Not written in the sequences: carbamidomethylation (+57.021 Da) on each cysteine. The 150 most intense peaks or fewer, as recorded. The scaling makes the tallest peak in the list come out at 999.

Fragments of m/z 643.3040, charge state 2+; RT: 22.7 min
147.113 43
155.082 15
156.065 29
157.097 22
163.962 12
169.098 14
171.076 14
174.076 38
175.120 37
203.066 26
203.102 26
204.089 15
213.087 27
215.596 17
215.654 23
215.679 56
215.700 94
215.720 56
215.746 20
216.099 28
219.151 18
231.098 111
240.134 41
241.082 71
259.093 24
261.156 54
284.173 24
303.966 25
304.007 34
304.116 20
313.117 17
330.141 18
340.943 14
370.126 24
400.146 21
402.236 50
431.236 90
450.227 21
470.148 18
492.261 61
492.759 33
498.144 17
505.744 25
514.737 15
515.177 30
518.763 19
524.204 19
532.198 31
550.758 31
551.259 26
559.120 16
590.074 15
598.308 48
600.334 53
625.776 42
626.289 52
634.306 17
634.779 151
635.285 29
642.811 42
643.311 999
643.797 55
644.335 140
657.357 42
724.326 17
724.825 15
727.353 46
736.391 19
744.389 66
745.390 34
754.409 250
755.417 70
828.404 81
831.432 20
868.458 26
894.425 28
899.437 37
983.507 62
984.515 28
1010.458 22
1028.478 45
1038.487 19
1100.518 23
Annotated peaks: 147.11 (y(1) +K), 261.16 (y(2) +N), 600.33 (y(5) +PEI), 657.36 (y(6) +G), 754.41 (y(7) +P), 868.46 (y(8) +N), 203.07 (b(2) +SD), 304.12 (b(3) +T), 532.20 (b(5) +NN), 400.15 (b(4)-18), 515.18 (b(5)-17), 330.14 (TNN internal), 755.42 (y(7)+i)
Proposed peptide: SDTNNPGPEINK
Reliability: near certain, 99%
Molecular formula: C52H84N16O22
Calculated monoisotopic mass: 1284.5946 Da
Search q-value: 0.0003
From protein: Probable helicase with zinc finger domain (HELZ, F1MKC7)
Organism: Bos taurus
Measured neutral mass: 1284.593 Da
Order not fixed by the main ion series: S1-D2, P8-I10

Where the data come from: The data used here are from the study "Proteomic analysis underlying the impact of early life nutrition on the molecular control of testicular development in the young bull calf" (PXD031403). Species of origin: Bos taurus. enzyme=trypsin. Instrument: Q Exactive, HCD.